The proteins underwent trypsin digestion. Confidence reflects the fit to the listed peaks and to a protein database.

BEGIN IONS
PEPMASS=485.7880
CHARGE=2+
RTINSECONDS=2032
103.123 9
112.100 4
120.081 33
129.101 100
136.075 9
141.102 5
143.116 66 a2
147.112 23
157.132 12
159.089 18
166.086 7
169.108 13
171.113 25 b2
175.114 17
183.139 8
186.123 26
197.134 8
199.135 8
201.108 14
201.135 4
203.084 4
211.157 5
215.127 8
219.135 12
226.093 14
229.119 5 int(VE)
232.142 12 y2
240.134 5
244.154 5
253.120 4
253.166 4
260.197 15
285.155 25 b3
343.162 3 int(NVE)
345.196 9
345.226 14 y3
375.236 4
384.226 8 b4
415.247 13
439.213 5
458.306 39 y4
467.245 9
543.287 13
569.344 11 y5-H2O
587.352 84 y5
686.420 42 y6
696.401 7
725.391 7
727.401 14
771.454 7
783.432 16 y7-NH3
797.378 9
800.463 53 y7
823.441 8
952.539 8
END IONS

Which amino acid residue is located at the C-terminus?
R, that is, arginine.

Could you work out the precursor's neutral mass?
A neutral mass of 969.561 Da follows from (m/z − 1.00728) × 2.

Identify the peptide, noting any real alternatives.
GLNVEIIGR
Confidence: 0.99

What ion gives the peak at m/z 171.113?
The ion at m/z 171.113 is b2, corresponding to the first 2 residues (GL), charge 1+.

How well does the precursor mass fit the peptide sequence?
From the calculated m/z, 485.7876, an error of +0.7 ppm follows.